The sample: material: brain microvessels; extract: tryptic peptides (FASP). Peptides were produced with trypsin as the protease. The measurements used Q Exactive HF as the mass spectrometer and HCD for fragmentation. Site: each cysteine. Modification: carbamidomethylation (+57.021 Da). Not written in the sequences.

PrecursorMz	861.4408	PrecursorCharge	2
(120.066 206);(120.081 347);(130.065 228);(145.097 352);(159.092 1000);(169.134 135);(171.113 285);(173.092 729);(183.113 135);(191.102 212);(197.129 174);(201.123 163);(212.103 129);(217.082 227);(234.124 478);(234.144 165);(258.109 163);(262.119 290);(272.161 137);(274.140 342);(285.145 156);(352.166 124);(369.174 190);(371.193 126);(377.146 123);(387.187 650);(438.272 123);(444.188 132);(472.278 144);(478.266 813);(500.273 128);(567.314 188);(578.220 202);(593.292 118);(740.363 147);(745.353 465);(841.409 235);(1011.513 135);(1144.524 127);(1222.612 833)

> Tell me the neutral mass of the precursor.
First m/z − 1.00728, then × 2: 1720.867 Da.

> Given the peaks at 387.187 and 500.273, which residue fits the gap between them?
That is a gap of 113.086, so it matches leucine or isoleucine (L/I) (residue mass 113.084).

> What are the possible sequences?
TDIGLPNGLTFDPFSK
Assignment confidence: 99%

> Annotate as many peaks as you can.
m/z 120.08: F immonium
m/z 217.08: b2
m/z 234.14: y2
m/z 272.16: GLT internal
m/z 369.17: b4-H2O
m/z 387.19: b4
m/z 472.28: a5
m/z 478.27: y4
m/z 500.27: b5
m/z 593.29: y5
m/z 740.36: y6
m/z 841.41: y7
m/z 1011.51: y9
m/z 1222.61: y11

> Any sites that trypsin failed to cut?
No missed sites.

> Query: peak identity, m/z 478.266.
The annotation at m/z 478.266 is y4, which stands for the last 4 residues (PFSK), charge 1+.

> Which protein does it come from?
Nidogen-2 (NID2, Q14112), residues 1271 to 1286.

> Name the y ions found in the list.
y2, y4, y5, y6, y7, y9 and y11.